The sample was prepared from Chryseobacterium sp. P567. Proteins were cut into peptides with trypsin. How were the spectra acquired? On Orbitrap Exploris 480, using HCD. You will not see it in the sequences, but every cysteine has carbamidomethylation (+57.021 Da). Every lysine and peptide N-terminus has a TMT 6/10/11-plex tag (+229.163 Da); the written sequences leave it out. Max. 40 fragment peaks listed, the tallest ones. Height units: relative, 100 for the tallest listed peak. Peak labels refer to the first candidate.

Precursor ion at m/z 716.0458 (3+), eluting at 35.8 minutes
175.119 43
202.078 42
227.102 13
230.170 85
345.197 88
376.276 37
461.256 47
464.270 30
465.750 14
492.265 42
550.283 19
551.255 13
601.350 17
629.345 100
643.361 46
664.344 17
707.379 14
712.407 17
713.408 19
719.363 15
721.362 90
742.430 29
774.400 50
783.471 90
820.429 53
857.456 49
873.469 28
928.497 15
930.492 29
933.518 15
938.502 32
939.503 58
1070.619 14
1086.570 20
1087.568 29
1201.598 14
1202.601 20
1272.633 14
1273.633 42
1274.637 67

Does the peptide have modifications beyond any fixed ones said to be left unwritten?
Nope.

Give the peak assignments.
629.345 -> b(5), 721.362 -> y(6), 230.170 -> tag ion, 820.429 -> y(7), 857.456 -> b(7), 461.256 -> b(3), 175.119 -> y(1), 742.430 -> b(6), 1086.570 -> y(10)-H2O, 1202.601 -> y(11)-NH3 isotope, 601.350 -> a(5), 664.344 -> y(5), 928.497 -> b(8), 933.518 -> y(8), 1201.598 -> y(11)-NH3, 1272.633 -> y(12)-NH3, 551.255 -> y(4)

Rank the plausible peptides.
SGSPALDANGNLVGLNFDR
Match confidence: 90%